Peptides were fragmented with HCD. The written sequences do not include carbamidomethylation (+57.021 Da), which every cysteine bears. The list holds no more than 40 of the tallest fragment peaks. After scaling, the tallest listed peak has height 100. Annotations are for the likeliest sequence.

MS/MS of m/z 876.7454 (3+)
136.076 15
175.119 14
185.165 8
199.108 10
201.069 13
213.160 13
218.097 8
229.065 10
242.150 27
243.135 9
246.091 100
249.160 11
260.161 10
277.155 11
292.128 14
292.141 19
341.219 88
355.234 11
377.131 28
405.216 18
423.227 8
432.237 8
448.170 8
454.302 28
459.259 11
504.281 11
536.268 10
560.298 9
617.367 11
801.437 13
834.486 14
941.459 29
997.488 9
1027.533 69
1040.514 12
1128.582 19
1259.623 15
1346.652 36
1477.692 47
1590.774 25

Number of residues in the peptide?
Length: 23 residues.

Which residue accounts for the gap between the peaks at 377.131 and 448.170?
The gap comes to 71.039. The residue that fits is alanine (A), residue mass 71.037.

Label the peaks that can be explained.
175.119 [y1], 199.108 [int. TP], 218.097 [a2], 229.065 [b2-NH3], 242.150 [int. QL], 246.091 [b2], 292.141 [int. PGH], 377.131 [b3], 432.237 [y3], 448.170 [b4], 536.268 [int. PGHIM], 560.298 [y4], 801.437 [y6], 941.459 [y16++], 1027.533 [y8], 1040.514 [y18++], 1128.582 [y9], 1259.623 [y10], 1346.652 [y11], 1477.692 [y12], 1590.774 [y13]

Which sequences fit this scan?
MNMATPTPGHIMSMTPEQLQAWR
Confidence in the match: 99%
Other contenders: -

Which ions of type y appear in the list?
y1, y3, y4, y6, y8, y9, y10, y11, y12, y13, y16 and y18.

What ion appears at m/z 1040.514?
Peak m/z 1040.514 -> y18++: the last 18 residues (PTPGHIMSMTPEQLQAWR), charge 2+.